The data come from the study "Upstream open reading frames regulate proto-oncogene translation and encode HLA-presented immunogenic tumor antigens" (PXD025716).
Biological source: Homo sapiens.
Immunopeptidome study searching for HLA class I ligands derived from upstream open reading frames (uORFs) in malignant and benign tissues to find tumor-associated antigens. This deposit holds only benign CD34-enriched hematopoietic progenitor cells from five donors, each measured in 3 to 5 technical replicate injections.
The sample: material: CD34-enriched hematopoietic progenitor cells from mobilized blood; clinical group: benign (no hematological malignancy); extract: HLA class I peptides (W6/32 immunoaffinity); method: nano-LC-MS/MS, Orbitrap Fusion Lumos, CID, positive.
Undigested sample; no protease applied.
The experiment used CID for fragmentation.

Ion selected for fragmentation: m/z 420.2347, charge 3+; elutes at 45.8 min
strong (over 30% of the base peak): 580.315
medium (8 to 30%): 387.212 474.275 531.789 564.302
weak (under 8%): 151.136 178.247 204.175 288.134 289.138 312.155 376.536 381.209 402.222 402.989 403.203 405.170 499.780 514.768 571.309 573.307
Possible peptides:
1. VPDNRRLFEL, 0.99
PTMs: none | Calculated monoisotopic mass: 1257.6830 Da | Explained intensity: 89% | Protein: EH domain-containing protein 2 (EHD2, Q9NZN4) | Protein positions: 264-273 | Taxon: Homo sapiens
Peak annotations:
474.275	y7^2+
531.789	y8^2+
580.315	y9^2+
387.212	y9^3+
312.155	b3
499.780	b8^2+
564.302	b9^2+
571.309	y9-H2O^2+